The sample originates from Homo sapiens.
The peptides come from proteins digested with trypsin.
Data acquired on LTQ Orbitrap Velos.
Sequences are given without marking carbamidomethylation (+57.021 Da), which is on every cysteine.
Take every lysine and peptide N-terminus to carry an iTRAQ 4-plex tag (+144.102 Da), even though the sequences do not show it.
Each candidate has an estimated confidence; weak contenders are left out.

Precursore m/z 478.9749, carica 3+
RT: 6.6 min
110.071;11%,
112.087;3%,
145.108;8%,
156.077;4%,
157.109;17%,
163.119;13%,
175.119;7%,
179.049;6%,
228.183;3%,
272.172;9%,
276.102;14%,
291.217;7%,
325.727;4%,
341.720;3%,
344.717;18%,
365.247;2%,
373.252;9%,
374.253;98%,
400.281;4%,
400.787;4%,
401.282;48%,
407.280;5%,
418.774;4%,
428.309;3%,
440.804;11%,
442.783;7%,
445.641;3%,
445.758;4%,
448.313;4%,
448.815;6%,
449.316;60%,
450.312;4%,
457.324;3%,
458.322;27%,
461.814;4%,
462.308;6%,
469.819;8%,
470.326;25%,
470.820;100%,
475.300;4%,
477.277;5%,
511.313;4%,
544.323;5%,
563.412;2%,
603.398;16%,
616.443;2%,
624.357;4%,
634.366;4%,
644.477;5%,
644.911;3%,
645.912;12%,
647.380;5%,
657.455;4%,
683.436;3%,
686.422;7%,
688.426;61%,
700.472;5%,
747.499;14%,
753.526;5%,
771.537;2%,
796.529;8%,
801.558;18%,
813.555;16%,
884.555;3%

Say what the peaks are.
  291.22 y1 +K
  563.41 y2 +K
  325.73 y3(2+) +S
  747.50 y4 +P
  374.25 y4(2+)
  688.43 b4
  344.72 b4(2+)
  365.25 y4-H2O(2+)

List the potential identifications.
VKGDPSKK
Reliability: 95%

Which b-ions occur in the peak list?
b4.

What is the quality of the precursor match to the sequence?
The deviation from the calculated m/z of 478.9757 is -1.7 ppm.

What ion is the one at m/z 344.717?
m/z 344.717: b4(2+), the first 4 residues (VKGD), charge 2+.